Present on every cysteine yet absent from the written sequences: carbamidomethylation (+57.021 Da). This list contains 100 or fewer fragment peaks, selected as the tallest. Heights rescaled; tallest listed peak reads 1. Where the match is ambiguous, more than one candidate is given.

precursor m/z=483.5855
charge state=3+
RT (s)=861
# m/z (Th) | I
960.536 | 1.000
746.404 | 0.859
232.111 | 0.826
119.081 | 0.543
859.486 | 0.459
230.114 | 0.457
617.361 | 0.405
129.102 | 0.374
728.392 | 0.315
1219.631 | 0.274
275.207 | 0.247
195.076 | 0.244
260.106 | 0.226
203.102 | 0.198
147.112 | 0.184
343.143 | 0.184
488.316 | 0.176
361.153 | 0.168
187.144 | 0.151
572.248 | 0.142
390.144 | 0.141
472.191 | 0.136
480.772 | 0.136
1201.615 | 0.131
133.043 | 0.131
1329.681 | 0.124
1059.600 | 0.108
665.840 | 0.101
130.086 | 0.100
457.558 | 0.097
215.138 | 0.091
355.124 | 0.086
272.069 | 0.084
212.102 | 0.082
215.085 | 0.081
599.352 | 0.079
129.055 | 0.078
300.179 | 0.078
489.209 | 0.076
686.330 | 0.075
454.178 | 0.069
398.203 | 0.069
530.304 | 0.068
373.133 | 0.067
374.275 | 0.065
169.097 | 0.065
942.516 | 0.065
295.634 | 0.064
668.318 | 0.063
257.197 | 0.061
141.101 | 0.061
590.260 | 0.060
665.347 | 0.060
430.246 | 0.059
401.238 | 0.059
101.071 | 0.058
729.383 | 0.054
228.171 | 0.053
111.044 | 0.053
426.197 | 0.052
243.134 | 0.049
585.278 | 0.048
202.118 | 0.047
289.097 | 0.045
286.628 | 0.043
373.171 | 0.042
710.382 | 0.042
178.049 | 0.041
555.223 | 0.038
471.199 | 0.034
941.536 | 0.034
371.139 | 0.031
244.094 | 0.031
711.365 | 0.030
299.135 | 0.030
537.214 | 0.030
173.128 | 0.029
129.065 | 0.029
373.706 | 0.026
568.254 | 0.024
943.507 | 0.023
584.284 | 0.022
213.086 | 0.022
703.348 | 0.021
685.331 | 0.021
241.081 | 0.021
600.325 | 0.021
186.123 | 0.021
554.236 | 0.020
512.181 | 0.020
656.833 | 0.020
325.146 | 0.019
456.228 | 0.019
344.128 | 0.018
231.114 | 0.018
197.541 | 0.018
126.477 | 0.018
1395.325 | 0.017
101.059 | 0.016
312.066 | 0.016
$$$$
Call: TQCVTLEENVKK (99%)
PTMs: only the fixed ones
Precursor mass error: +0.4 ppm
Intensity explained: 77%
Neutral mass: 1447.735 Da
Labelled peaks:
m/z 147.112: y1
m/z 275.207: y2
m/z 374.275: y3
m/z 488.316: y4
m/z 617.361: y5
m/z 746.404: y6
m/z 373.706: y6++
m/z 859.486: y7
m/z 430.246: y7++
m/z 960.536: y8
m/z 480.772: y8++
m/z 1059.600: y9
m/z 530.304: y9++
m/z 1219.631: y10
m/z 230.114: b2
m/z 390.144: b3
m/z 489.209: b4
m/z 590.260: b5
m/z 703.348: b6
m/z 129.102: y1-H2O
m/z 130.086: y1-NH3
m/z 257.197: y2-H2O
m/z 599.352: y5-H2O
m/z 600.325: y5-NH3
m/z 300.179: y5-H2O++
m/z 728.392: y6-H2O
m/z 729.383: y6-NH3
m/z 942.516: y8-H2O
m/z 943.507: y8-NH3
m/z 1201.615: y10-H2O
m/z 1329.681: y11-H2O
m/z 665.347: y11-H2O++
m/z 665.840: y11-NH3++
m/z 212.102: b2-H2O
m/z 213.086: b2-NH3
m/z 471.199: b4-H2O
m/z 472.191: b4-NH3
m/z 572.248: b5-H2O
m/z 685.331: b6-H2O
m/z 202.118: a2
m/z 187.144: internal TL-CO
m/z 215.138: internal TL
m/z 228.171: internal VK
m/z 232.111: internal CV-CO
m/z 243.134: internal LE
m/z 244.094: internal EN
m/z 260.106: internal CV
m/z 289.097: internal QC
m/z 343.143: internal CVT-H2O
m/z 355.124: internal EEN-H2O
m/z 361.153: internal CVT
m/z 373.133: internal EEN
m/z 101.071: immonium Q
m/z 133.043: immonium C(cam)

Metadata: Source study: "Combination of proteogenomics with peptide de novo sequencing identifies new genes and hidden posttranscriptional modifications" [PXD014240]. The analysed material came from Sordaria macrospora. Sample details: strain: R19027 (wild type); genotype: wild type; genome: PRJNA391581; material: mycelium; time: 7 days; medium: BMM liquid medium; method: trypsin digestion, pH 8. The enzyme used for digestion was trypsin.